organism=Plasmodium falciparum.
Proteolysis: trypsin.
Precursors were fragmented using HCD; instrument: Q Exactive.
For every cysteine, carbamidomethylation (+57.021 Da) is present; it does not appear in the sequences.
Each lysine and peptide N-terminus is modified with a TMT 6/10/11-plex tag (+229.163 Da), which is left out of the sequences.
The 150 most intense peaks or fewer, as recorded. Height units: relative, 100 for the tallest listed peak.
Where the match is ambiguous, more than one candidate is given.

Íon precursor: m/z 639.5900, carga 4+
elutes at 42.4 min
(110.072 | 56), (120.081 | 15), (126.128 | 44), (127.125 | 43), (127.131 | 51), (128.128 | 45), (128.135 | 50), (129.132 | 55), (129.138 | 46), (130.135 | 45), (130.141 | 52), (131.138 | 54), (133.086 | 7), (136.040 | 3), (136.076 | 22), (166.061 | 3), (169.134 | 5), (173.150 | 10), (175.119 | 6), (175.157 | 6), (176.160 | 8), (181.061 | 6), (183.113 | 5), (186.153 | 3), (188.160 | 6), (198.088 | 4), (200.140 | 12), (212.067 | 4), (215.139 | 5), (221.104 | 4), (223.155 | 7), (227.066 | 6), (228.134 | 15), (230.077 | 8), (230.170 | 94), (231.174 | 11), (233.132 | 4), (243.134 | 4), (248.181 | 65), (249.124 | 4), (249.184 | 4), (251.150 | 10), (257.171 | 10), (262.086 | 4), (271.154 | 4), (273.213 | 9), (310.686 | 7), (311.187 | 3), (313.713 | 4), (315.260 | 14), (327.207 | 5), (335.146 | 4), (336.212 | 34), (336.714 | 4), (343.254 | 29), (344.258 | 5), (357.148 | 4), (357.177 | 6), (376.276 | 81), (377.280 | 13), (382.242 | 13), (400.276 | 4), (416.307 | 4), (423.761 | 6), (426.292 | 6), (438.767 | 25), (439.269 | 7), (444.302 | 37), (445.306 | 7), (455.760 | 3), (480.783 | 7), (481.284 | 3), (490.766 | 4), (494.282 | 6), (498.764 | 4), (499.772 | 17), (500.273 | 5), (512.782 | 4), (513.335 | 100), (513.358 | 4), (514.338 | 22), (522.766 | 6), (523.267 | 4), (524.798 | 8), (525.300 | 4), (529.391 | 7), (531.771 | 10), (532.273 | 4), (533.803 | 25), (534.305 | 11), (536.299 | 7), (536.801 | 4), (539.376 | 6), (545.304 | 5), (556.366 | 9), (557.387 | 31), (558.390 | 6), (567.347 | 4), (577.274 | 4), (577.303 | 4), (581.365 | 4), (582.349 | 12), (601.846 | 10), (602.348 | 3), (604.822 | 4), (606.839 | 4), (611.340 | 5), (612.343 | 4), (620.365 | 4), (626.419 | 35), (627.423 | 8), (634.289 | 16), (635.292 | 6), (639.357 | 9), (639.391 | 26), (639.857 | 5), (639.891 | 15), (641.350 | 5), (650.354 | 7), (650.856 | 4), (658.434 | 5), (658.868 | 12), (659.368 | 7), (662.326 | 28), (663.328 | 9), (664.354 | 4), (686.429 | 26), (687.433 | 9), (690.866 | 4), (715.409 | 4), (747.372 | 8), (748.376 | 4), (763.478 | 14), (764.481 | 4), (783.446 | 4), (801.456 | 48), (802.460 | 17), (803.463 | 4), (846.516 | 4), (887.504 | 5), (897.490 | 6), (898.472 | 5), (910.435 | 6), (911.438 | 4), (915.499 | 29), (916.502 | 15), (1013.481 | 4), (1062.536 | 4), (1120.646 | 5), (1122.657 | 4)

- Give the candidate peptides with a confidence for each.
  LTLEDNM[Oxidation]INLENM[Oxidation]HLHK
ID confidence: very strong, 99%
Could also be: none

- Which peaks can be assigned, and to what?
  376.28 (y1), 513.34 (y2), 257.17 (y2²⁺), 626.42 (y3), 313.71 (y3²⁺), 763.48 (y4), 382.24 (y4²⁺), 455.76 (y5²⁺), 512.78 (y6²⁺), 577.30 (y7²⁺), 690.87 (y9²⁺), 343.25 (b1), 444.30 (b2), 557.39 (b3), 686.43 (b4), 801.46 (b5), 915.50 (b6), 1062.54 (b7), 846.52 (y5-CH4SO), 423.76 (y5-CH4SO²⁺), 480.78 (y6-CH4SO²⁺), 545.30 (y7-CH4SO²⁺), 658.87 (y9-CH4SO²⁺), 426.29 (b2-H2O), 539.38 (b3-H2O), 783.45 (b5-H2O), 897.49 (b6-H2O), 898.47 (b6-NH3), 315.26 (a1), 416.31 (a2), 529.39 (a3), 658.43 (a4), 887.50 (a6), 200.14 (internal IN-CO), 215.14 (internal TL), 223.16 (internal HL-CO), 228.13 (internal IN), 230.08 (internal DN), 243.13 (internal LE), 251.15 (internal HL), 262.09 (internal NM[Oxidation]), 357.18 (internal NLE), 110.07 (immonium H), 230.17 (cleaved tag), 126.13 (tag reporter), 127.13 (tag reporter), 127.13 (tag reporter), 128.13 (tag reporter), 128.14 (tag reporter), 129.13 (tag reporter), 129.14 (tag reporter), 130.14 (tag reporter), 130.14 (tag reporter), 131.14 (tag reporter), 231.17 (cleaved tag M+1), 344.26 (b1 M+1), 377.28 (y1 M+1), 445.31 (b2 M+1), 481.28 (y6-CH4SO²⁺ M+1), 514.34 (y2 M+1), 558.39 (b3 M+1), 627.42 (y3 M+1), 659.37 (y9-CH4SO²⁺ M+1), 687.43 (b4 M+1), 764.48 (y4 M+1), 802.46 (b5 M+1), 803.46 (b5 M+2), 916.50 (b6 M+1)

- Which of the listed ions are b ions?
  b1, b2, b3, b4, b5, b6 and b7.

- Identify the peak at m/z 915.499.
  m/z 915.499 is due to b6, that is, the first 6 residues (LTLEDN), charge 1+.